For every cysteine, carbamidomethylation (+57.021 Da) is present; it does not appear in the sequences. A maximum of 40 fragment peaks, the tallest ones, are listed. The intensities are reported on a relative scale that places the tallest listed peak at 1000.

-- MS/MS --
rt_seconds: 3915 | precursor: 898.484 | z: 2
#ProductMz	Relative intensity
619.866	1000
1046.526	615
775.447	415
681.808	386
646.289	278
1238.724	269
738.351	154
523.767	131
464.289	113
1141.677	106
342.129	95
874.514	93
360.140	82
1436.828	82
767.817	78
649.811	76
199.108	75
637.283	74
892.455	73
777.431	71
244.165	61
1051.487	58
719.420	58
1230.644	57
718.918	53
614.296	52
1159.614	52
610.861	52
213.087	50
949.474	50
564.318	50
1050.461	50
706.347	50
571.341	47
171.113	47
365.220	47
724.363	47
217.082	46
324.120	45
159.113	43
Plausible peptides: {"[+42.0106]-TSEPTPPAVVPPLHSPK": "90%"}
Mods: acetylation on the N-terminus; Bond coverage: 6 of 16; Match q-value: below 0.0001; From protein: Cold shock domain containing C2 (CSDC2, A0AAA9TZN6); Organism: Bos taurus; Neutral mass: 1794.953 Da; Order taken from the database: T1-E3, P4-T5, P7-V9, P11-S15, P16-K17
Assigned peaks: 619.87 [y12^2] | 775.45 [y7] | 1238.72 [y12] | 464.29 [int(PPAVV)] | 1141.68 [y11] | 342.13 [b3-18] | 874.51 [y8] | 360.14 [b3] | 1436.83 [y14] | 199.11 [int(PT)] | 637.28 [b6-18] | 244.17 [y2] | 719.42 [y14^2+i] | 718.92 [y14^2] | 610.86 [y12-18^2] | 213.09 [b2-18] | 564.32 [y5-17] | 571.34 [y11^2] | 171.11 [int(AV)] | 365.22 [int(PPAV)] | 217.08 [int(SE)]

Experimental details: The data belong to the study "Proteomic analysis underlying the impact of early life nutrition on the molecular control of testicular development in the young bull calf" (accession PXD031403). This sample is of Bos taurus origin. Sample details: material: testes parenchyma. Cleavage enzyme: trypsin. MS2 spectra: HCD, acquired on Q Exactive.